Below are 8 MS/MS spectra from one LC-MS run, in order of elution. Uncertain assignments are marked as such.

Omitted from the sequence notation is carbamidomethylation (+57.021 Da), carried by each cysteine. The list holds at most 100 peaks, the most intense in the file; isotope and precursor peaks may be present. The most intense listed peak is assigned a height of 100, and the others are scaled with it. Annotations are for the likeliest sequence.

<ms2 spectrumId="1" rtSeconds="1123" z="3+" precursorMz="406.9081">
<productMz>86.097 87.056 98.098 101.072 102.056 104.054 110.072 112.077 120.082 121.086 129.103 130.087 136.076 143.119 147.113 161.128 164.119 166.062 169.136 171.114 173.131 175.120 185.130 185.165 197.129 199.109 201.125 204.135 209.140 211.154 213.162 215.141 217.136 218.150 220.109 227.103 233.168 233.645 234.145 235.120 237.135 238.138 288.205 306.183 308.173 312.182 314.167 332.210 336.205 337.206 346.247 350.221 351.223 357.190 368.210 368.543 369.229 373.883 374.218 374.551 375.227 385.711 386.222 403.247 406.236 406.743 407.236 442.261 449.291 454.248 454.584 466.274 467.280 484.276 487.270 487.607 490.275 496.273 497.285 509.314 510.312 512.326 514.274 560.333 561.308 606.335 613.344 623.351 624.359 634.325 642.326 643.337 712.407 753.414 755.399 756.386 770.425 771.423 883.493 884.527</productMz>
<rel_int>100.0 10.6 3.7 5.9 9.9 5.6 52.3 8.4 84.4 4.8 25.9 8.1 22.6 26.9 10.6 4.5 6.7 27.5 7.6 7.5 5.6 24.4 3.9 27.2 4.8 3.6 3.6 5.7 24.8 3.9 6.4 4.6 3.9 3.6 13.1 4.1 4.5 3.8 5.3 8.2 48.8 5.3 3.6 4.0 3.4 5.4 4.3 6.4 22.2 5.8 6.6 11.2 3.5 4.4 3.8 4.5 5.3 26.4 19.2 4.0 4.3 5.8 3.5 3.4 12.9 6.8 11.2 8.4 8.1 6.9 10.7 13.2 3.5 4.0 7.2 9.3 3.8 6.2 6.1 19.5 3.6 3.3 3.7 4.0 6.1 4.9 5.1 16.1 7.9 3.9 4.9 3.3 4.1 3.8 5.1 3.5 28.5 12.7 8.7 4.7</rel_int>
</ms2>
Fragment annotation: 86.097 immonium L/I | 87.056 immonium N | 110.072 immonium H | 120.082 immonium F | 121.086 immonium F M+1 | 129.103 y1-H2O+ | 130.087 y1-NH3+ | 136.076 immonium Y | 147.113 y1+ | 185.165 int. VI-CO | 204.135 y2+ | 209.140 a2+ | 213.162 int. VI | 237.135 b2+ | 238.138 b2+ M+1 | 306.183 int. YK(+14.02) | 312.182 y5++ | 336.205 b3+ | 337.206 b3+ M+1 | 346.247 y3+ | 350.221 int. HVI | 351.223 int. HVI M+1 | 373.883 y9+++ | 374.218 y9+++ M+1 | 374.551 y9+++ M+2 | 385.711 y6++ | 442.261 y7++ | 449.291 b4+ | 509.314 y4+ | 606.335 y5-NH3+ | 623.351 y5+ | 624.359 y5+ M+1 | 770.425 y6+ | 771.423 y6+ M+1 | 883.493 y7+
What it could be:
1. VHVIFNYK(+14.02)GK | good, 85%
PTMs: methylation on K8; Elemental formula: C59H91N15O13; Theoretical neutral mass: 1217.6921 Da; Cleavages seen: 9 of 9; Residues the ladder does not order: none

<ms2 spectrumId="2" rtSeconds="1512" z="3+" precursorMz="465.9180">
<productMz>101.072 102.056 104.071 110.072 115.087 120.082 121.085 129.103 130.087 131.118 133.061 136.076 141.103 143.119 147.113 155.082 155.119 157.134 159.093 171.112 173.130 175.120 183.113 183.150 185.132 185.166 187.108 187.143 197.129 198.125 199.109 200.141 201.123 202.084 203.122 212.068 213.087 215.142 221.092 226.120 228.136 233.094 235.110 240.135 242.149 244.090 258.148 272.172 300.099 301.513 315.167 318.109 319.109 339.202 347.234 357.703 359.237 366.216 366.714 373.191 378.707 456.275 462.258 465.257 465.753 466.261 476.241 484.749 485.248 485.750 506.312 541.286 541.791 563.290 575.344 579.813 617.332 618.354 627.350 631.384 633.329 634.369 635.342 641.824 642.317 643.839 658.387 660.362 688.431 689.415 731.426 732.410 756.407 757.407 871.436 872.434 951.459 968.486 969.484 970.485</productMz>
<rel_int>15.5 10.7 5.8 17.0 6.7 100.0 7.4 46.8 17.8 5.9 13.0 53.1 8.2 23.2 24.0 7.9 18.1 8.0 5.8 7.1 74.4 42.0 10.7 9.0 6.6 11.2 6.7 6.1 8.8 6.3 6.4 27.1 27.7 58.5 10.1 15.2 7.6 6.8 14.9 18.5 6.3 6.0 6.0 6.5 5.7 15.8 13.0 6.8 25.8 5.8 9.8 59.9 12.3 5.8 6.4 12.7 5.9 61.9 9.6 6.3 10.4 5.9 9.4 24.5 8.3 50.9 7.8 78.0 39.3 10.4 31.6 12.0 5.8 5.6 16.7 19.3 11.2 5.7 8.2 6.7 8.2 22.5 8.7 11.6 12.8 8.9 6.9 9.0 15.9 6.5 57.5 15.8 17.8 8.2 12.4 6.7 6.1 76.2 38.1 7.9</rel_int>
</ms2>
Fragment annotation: 102.056 immonium E | 120.082 immonium F | 121.085 immonium F M+1 | 136.076 immonium Y | 173.130 a2+ | 175.120 y1+ | 183.113 b2-H2O+ | 201.123 b2+ | 315.167 b3+ | 378.707 y5++ | 476.241 y7-NH3++ | 484.749 y7++ | 485.248 y7++ M+1 | 485.750 y7++ M+2 | 541.286 y8++ | 541.791 y8++ M+1 | 627.350 y4+ | 641.824 y10++ | 756.407 y5+ | 757.407 y5+ M+1 | 871.436 y6+ | 872.434 y6+ M+1 | 951.459 y7-NH3+ | 968.486 y7+ | 969.484 y7+ M+1 | 970.485 y7+ M+2
What it could be:
1. ISNIPDEYFK(+14.02)R | fair, 65%
2. ISNIPDE(+14.02)YFKR | speculative, 20%

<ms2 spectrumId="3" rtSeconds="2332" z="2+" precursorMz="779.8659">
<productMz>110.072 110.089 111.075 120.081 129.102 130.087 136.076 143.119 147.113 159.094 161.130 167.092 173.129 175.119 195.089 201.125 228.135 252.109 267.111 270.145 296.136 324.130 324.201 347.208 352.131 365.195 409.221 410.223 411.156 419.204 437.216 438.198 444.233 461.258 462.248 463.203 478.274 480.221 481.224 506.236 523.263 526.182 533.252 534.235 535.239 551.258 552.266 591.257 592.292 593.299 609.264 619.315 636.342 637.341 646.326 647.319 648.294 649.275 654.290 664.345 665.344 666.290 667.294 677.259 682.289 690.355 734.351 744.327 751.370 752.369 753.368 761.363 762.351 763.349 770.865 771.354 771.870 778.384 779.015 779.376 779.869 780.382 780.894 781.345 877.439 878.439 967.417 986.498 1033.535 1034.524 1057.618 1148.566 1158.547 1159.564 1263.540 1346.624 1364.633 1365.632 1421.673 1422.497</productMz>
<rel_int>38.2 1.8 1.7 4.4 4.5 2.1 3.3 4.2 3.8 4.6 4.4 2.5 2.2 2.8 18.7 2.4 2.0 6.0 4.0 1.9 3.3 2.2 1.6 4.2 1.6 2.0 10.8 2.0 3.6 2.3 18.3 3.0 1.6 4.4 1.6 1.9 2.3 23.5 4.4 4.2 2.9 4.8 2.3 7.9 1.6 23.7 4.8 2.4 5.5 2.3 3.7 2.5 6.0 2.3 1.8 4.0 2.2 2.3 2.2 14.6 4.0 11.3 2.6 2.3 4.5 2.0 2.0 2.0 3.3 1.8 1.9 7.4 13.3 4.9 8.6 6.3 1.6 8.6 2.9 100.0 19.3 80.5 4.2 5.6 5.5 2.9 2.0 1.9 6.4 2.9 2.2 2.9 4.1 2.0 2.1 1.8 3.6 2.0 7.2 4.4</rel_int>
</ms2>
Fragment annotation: no assignments
What it could be: none found

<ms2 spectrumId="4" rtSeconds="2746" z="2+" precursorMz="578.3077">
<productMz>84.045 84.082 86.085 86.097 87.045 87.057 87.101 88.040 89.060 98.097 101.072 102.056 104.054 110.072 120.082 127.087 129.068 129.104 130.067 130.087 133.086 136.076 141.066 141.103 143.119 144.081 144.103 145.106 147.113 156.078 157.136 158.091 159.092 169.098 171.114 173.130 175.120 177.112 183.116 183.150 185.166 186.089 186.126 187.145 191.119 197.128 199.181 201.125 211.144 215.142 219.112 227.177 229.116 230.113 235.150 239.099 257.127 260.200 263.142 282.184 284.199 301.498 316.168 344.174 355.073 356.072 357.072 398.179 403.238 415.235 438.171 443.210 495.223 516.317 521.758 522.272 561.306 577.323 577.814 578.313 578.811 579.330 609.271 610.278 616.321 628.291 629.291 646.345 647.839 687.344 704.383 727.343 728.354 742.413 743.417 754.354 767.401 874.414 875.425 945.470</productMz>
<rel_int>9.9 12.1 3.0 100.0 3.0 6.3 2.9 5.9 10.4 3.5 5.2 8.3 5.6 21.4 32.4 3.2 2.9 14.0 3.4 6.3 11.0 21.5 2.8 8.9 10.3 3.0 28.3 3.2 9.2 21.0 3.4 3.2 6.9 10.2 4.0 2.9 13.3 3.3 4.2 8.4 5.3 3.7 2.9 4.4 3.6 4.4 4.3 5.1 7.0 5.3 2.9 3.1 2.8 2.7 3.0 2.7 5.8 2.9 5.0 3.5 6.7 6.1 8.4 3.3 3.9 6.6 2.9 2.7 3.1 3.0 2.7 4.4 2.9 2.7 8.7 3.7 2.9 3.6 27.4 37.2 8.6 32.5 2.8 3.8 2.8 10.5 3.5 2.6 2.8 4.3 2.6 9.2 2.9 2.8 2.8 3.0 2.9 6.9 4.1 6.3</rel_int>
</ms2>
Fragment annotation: 84.045 immonium Q-NH3 | 86.097 immonium L/I | 87.101 immonium L/I M+1 | 101.072 immonium Q | 110.072 immonium H | 120.082 immonium F | 156.078 y1+ | 159.092 immonium W | 183.150 a2+ | 211.144 b2+ | 257.127 y2+ | 282.184 b3+ | 316.168 int. PAF | 415.235 int. PAFV | 443.210 y3+ | 521.758 y9++ | 610.278 y5-H2O+ | 628.291 y5+ | 629.291 y5+ M+1 | 727.343 y6+ | 874.414 y7+ | 945.470 y8+
What it could be:
1. LPAFVGQWTH | firm, 99%
PTMs: none; Elemental formula: C56H78N14O13; Theoretical neutral mass: 1154.5873 Da; Cleavages seen: 8 of 9; Residues the ladder does not order: G6-Q7

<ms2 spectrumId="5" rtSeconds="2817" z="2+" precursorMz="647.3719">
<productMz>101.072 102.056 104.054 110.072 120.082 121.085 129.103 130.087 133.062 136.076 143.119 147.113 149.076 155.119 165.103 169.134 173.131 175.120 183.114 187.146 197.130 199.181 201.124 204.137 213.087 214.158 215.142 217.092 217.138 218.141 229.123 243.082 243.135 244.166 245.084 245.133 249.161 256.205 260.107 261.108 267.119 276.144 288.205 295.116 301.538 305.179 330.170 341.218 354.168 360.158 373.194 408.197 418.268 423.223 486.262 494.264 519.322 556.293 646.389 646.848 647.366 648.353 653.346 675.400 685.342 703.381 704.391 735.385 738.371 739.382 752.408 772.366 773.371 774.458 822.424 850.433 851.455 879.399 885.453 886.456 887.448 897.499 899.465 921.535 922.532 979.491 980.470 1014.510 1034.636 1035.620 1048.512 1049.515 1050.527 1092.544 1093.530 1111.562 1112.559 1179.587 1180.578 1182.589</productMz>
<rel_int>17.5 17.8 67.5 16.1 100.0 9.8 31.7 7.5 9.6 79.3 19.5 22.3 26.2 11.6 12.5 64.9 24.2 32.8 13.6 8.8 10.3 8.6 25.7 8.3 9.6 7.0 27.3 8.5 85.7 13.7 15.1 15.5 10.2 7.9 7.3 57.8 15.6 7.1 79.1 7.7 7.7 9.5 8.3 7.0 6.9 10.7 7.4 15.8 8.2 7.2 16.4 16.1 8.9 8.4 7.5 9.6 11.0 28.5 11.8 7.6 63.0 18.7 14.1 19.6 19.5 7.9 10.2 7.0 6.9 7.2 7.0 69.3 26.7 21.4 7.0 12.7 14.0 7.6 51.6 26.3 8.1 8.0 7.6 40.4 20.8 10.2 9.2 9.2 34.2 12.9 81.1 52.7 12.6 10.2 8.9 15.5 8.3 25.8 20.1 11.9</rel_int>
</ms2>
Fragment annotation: 101.072 immonium Q | 104.054 immonium M | 120.082 immonium F | 121.085 immonium F M+1 | 129.103 y1-H2O+ | 130.087 y1-NH3+ | 147.113 y1+ | 204.137 y2+ | 243.082 b2-NH3+ | 260.107 b2+ | 261.108 b2+ M+1 | 305.179 y3+ | 373.194 b3+ | 418.268 y4+ | 519.322 y5+ | 647.366 precursor++ | 675.400 y6+ | 774.458 y7+ | 921.535 y8+ | 922.532 y8+ M+1 | 1034.636 y9+
What it could be:
1. MQIFVK(+27.99)TLTGK | good, 90%
PTMs: formylation on K6; Elemental formula: C59H100N14O16S; Theoretical neutral mass: 1292.7162 Da; Cleavages seen: 9 of 10; Residues the ladder does not order: M1-Q2

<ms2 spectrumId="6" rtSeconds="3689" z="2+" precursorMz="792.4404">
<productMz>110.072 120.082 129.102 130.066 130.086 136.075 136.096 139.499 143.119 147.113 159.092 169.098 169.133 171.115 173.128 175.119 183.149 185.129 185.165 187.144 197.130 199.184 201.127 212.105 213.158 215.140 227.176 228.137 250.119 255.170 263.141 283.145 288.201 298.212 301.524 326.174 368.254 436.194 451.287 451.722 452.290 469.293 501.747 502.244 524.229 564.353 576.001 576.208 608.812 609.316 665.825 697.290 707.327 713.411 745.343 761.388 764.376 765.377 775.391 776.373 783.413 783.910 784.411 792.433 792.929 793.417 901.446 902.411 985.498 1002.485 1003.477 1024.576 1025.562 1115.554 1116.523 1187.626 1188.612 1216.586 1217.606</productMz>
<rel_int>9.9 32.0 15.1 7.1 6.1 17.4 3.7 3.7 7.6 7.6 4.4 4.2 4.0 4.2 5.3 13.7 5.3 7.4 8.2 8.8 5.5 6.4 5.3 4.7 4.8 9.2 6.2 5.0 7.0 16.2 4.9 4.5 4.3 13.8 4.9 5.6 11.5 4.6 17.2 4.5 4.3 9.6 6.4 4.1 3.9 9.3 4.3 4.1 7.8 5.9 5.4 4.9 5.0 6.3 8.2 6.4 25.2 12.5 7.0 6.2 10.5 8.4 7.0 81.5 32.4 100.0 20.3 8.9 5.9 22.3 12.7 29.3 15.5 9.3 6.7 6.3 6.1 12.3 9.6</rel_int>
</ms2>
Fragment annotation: 110.072 immonium H | 175.119 y1+ | 227.176 a2+ | 255.170 b2+ | 368.254 b3+ | 436.194 y3+ | 451.287 b4-H2O+ | 452.290 b4-H2O+ M+1 | 469.293 b4+ | 501.747 y9++ | 502.244 y9++ M+1 | 608.812 y11++ | 609.316 y11++ M+1 | 764.376 y7+ | 765.377 y7+ M+1 | 783.413 precursor-H2O++ | 783.910 precursor-H2O++ M+1 | 784.411 precursor-H2O++ M+2 | 792.433 precursor++ | 792.929 precursor++ M+1 | 901.446 y8+ | 1002.485 y9+ | 1115.554 y10+
What it could be:
1. (+27.99)-LILTLTHGTAVCTR | fair, 80%

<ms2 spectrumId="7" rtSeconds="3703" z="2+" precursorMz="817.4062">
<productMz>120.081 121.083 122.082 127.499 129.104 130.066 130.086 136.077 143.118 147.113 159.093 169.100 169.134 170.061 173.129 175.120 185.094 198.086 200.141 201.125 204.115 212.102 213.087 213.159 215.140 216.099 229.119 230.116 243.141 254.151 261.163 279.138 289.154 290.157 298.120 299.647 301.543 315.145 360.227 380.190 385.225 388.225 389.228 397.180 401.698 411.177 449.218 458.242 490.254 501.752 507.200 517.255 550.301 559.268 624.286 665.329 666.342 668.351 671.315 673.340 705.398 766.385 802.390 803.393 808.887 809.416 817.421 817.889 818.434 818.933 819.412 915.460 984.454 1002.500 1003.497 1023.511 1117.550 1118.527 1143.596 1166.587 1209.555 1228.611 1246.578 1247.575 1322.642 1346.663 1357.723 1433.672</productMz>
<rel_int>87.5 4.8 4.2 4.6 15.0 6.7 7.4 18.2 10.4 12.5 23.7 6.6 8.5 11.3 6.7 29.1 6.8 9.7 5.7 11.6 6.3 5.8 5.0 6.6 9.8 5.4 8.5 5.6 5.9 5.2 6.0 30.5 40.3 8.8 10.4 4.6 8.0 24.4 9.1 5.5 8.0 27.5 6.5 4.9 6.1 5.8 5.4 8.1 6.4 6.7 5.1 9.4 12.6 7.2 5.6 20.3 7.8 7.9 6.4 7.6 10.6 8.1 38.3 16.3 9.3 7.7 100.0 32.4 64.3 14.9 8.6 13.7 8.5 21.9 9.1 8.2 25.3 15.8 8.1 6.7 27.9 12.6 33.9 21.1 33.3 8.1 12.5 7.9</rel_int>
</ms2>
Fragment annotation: 120.081 immonium F | 175.120 y1+ | 261.163 a2+ | 289.154 b2+ | 290.157 b2+ M+1 | 360.227 a3+ | 388.225 b3+ | 389.228 b3+ M+1 | 401.698 y6++ | 458.242 y7++ | 501.752 y8++ | 550.301 y4+ | 559.268 y9++ | 665.329 y5+ | 802.390 y6+ | 803.393 y6+ M+1 | 808.887 precursor-NH3++ | 915.460 y7+ | 1002.500 y8+ | 1003.497 y8+ M+1 | 1117.550 y9+ | 1246.578 y10+ | 1247.575 y10+ M+1
What it could be:
1. (+27.99)-LFVEDSIHDEFVR | good, 85%
PTMs: formylation on the N-terminus; Elemental formula: C74H108N18O24; Theoretical neutral mass: 1632.7784 Da; Cleavages seen: 9 of 12; Residues the ladder does not order: L1-F2, E10-V12

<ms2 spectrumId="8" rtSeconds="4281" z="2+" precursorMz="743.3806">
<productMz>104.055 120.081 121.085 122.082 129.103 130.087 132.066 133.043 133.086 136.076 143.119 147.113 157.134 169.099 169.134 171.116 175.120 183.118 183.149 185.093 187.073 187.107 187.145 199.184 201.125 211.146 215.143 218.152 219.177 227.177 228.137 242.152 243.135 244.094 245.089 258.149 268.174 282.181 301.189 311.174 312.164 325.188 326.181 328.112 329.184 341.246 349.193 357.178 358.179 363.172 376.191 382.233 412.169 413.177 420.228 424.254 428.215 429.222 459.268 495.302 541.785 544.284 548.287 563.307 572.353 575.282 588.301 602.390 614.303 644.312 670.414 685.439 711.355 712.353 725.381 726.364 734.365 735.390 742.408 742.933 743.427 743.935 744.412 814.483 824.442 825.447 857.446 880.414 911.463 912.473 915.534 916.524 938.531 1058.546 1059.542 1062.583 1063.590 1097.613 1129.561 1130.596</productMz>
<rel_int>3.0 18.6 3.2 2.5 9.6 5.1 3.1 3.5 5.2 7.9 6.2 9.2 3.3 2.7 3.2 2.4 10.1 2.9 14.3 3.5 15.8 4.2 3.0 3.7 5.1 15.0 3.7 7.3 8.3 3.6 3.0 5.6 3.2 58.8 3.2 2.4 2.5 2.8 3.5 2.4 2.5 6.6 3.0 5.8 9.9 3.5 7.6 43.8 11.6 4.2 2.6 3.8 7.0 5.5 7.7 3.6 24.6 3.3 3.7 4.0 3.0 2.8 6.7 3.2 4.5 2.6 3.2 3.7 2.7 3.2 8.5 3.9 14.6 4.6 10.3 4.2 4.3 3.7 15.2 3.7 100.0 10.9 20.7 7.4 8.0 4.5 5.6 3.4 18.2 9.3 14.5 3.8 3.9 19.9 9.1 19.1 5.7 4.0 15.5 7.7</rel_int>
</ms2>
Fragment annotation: 104.055 immonium M | 120.081 immonium F | 121.085 immonium F M+1 | 129.103 y1-H2O+ | 130.087 y1-NH3+ | 136.076 immonium Y | 147.113 y1+ | 187.073 b2+ | 201.125 y2-NH3+ | 218.152 y2+ | 242.152 int. AGL | 244.094 b3+ | 329.184 a4+ | 349.193 y3+ | 357.178 b4+ | 358.179 b4+ M+1 | 420.228 y4+ | 428.215 b5+ | 429.222 b5+ M+1 | 548.287 y5+ | 575.282 b6+ | 644.312 b7-H2O+ | 711.355 y6+ | 712.353 y6+ M+1 | 734.365 precursor-H2O++ | 824.442 y7+ | 825.447 y7+ M+1 | 911.463 y8+ | 912.473 y8+ M+1 | 1058.546 y9+ | 1059.542 y9+ M+1 | 1129.561 y10+
What it could be:
1. (+27.99)-SAGLAFSLYQAMAK | good, 90%
PTMs: formylation on the N-terminus; Elemental formula: C67H104N16O20S; Theoretical neutral mass: 1484.7334 Da; Cleavages seen: 12 of 13; Residues the ladder does not order: S1-A2

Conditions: Organism of origin: Homo sapiens. Pediatric focal segmental glomerulosclerosis patients were compared by steroid response to find proteins and pathways linked to steroid resistance. Formalin-fixed paraffin-embedded renal biopsies from steroid-sensitive and steroid-resistant patients were profiled by label-free LC-MS/MS proteomics. Protein digestion was performed with trypsin. The spectra come from Q Exactive HF, and fragmentation was by HCD.